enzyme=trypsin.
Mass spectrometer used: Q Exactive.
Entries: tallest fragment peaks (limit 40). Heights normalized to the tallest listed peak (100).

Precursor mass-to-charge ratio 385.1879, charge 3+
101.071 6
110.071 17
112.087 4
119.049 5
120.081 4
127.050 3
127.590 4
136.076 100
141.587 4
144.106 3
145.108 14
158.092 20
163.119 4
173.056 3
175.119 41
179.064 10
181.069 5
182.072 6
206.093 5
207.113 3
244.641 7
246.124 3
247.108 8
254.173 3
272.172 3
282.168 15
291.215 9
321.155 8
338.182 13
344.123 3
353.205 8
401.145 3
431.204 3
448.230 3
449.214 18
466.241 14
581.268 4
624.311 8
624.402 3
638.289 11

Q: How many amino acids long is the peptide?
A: A total of 8 residues.

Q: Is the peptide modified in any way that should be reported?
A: Yes. Modification(s): an iTRAQ 4-plex tag on the N-terminus.

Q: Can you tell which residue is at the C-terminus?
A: Arginine [R].

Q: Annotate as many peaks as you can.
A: imm(Q) 101.071 | imm(H) 110.071 | imm(R-NH3) 112.087 | imm(Y) 136.076 | b1++ 141.587 | cleaved tag 145.108 | y1-NH3 158.092 | int GD 173.056 | y1 175.119 | a1 254.173 | b1 282.168 | y2-NH3 321.155 | y2 338.182 | b2 353.205 | y3-H2O 448.230 | y3-NH3 449.214 | y3 466.241 | y4 581.268 | y5 638.289

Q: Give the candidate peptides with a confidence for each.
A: [iTRAQ4plex]-HAYGDQYR
Certainty: very high, 99%

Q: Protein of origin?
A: Isocitrate dehydrogenase [NADP] cytoplasmic (Idh1, O88844), residues 133 to 140.

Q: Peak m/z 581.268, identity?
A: The peak at m/z 581.268 is assigned to y4, which represents the last 4 residues (DQYR), charge 1+.

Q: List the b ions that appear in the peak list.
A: b1 and b2.

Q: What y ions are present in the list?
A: y1, y2, y3, y4 and y5.